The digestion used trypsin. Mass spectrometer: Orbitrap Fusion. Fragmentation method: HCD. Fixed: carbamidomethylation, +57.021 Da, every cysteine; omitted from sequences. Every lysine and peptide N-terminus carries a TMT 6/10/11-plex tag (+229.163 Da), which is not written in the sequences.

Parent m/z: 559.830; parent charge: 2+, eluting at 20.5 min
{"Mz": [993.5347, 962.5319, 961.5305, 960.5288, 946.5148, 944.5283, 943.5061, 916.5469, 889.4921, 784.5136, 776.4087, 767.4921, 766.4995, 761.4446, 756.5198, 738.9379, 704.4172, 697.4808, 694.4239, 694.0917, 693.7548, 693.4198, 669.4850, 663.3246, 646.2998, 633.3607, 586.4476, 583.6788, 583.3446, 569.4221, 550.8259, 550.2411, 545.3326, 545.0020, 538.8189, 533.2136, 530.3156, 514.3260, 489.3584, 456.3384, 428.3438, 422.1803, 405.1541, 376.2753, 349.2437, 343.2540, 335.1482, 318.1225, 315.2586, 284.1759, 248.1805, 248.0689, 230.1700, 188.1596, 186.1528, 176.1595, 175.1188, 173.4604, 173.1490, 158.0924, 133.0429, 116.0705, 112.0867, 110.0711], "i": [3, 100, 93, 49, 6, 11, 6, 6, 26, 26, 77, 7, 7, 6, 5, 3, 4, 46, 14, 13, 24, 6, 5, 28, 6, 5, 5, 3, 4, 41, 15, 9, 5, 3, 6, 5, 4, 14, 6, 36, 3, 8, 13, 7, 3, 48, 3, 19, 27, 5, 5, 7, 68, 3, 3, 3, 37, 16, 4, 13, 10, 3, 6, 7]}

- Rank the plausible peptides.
  IILQSCR (prob. 99%)

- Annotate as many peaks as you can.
  175.1188 (y1 +R), 335.1482 (y2 +C), 422.1803 (y3 +S), 550.2411 (y4 +Q), 663.3246 (y5 +L), 776.4087 (y6 +I), 343.2540 (b1 +I), 456.3384 (b2 +I), 569.4221 (b3 +L), 697.4808 (b4 +Q), 784.5136 (b5 +S), 158.0924 (y1-NH3), 318.1225 (y2-NH3), 405.1541 (y3-NH3), 533.2136 (y4-NH3), 646.2998 (y5-NH3), 766.4995 (b5-H2O), 767.4921 (b5-NH3), 315.2586 (a1), 428.3438 (a2), 669.4850 (a4), 756.5198 (a5), 550.8259 (parent-H2O 2+), 248.0689 (int(SC)), 112.0867 (immonium R-NH3), 133.0429 (immonium C(cam)), 230.1700 (whole tag)